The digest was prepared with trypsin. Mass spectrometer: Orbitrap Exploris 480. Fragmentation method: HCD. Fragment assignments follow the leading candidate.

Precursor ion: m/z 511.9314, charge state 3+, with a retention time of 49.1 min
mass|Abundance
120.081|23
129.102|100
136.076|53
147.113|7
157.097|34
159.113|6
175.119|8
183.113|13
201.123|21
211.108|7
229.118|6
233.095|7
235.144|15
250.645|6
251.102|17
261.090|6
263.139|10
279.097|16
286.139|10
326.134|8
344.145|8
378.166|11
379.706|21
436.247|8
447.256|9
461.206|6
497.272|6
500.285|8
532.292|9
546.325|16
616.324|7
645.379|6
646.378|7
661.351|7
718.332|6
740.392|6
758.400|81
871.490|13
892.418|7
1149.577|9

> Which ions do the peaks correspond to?
147.113 y1 +K, 447.256 y4 +GKD, 546.325 y5 +V, 661.351 y6 +D, 758.400 y7 +P, 379.706 y7 2+, 871.490 y8 +L, 436.247 y8 2+, 1149.577 y10 +DY, 157.097 b2 +GV, 286.139 b3 +E, 740.392 y7-H2O, 129.102 a2, 201.123 internal VE-CO, 211.108 internal VE-H2O, 229.118 internal VE, 251.102 internal DY-CO, 279.097 internal DY, 326.134 internal EVD-H2O, 344.145 internal EVD, 378.166 internal VDY, 497.272 internal PDVGK, 136.076 Y immonium

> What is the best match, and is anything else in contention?
- GVEVDYLPDVGKDK	0.99

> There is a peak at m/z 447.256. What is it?
Ion y4 is the peak at m/z 447.256: the last 4 residues (GKDK), charge 1+.